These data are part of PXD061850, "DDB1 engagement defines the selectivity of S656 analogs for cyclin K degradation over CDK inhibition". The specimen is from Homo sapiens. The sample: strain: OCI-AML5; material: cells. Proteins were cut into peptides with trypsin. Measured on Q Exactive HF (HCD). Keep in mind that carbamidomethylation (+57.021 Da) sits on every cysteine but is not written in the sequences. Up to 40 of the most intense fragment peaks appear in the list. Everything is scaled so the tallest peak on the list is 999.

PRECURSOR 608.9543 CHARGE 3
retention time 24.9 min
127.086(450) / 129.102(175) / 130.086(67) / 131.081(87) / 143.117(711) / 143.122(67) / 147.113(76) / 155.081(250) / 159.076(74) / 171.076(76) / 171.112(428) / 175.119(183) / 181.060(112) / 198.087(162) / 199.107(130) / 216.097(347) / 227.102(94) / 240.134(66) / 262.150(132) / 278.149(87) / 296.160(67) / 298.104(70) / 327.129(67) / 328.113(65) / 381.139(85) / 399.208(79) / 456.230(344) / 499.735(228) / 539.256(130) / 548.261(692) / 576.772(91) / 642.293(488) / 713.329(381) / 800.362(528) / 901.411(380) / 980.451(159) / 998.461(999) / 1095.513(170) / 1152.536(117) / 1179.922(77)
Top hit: GLSQEGTGPPTSAGEGHSR
How sure: 0.99
Error: +0.7 ppm | Intensity explained: 89% | Bond coverage: 12 of 18 | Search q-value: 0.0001 | Species: Homo sapiens | Measured neutral mass: 1823.841 Da
Peak assignments: y1 at 175.119, y2 at 262.150, y3 at 399.208, y4 at 456.230, y6 at 642.293, y7 at 713.329, y8 at 800.362, y9 at 901.411, y10 at 998.461, y10^2 at 499.735, y11 at 1095.513, y11^2 at 548.261, y12 at 1152.536, y12^2 at 576.772, b2 at 171.112, y10-18 at 980.451, y11-18^2 at 539.256, b3-18 at 240.134, a2 at 143.117, internal-GP-28 at 127.086, internal-GT-28 at 131.081, internal-GP at 155.081, internal-GT at 159.076, internal-SQ-18 at 198.087, internal-PT at 199.107, internal-SQ at 216.097, internal-PPT-18 at 278.149, internal-PPT at 296.160